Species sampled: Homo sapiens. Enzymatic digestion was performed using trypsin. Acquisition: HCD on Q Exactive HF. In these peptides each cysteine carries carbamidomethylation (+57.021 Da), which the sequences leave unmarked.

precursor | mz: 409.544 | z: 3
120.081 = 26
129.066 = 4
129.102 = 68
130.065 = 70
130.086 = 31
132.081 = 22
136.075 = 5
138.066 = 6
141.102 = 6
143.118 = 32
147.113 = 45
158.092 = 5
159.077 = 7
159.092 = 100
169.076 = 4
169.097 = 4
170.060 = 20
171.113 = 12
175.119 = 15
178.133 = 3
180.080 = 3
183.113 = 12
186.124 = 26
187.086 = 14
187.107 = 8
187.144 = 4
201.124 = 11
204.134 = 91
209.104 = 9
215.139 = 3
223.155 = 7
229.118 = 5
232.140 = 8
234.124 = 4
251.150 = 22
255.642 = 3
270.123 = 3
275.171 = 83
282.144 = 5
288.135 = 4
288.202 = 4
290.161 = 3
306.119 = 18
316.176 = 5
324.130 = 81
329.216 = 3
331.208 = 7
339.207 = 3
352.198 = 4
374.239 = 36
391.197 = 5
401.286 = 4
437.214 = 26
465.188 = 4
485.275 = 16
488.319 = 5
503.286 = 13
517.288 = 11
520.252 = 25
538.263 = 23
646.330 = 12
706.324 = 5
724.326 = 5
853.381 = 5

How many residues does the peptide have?
It has 11 residues.

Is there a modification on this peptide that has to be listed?
No modifications to list.

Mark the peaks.
* 159.092 = imm(W)
* 204.134 = y2
* 275.171 = y3
* 324.130 = b3
* 129.102 = y1-H2O
* 147.113 = y1
* 374.239 = y4
* 143.118 = int VA-CO
* 130.086 = y1-NH3
* 186.124 = y2-H2O
* 437.214 = b4
* 520.252 = b5-H2O
* 538.263 = b5
* 251.150 = int HL
* 306.119 = b3-H2O
* 485.275 = y5-H2O
* 503.286 = y5
* 171.113 = int VA
* 201.124 = int EV-CO
* 209.104 = int AH
* 187.107 = y2-NH3
* 159.077 = a2
* 223.155 = int HL-CO
* 229.118 = int EV
* 706.324 = b6-H2O
* 853.381 = b7
* 129.066 = int AG
* 288.135 = int TW
* 352.198 = int HLT
* 187.144 = int LT-CO
* 215.139 = int LT
* 270.123 = int TW-H2O

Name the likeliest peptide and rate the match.
* DAHLTWEVAGK, secure, 99%

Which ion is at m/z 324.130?
The peak at m/z 324.130 is assigned to b3, which represents the first 3 residues (DAH), charge 1+.

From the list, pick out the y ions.
y1, y2, y3, y4 and y5.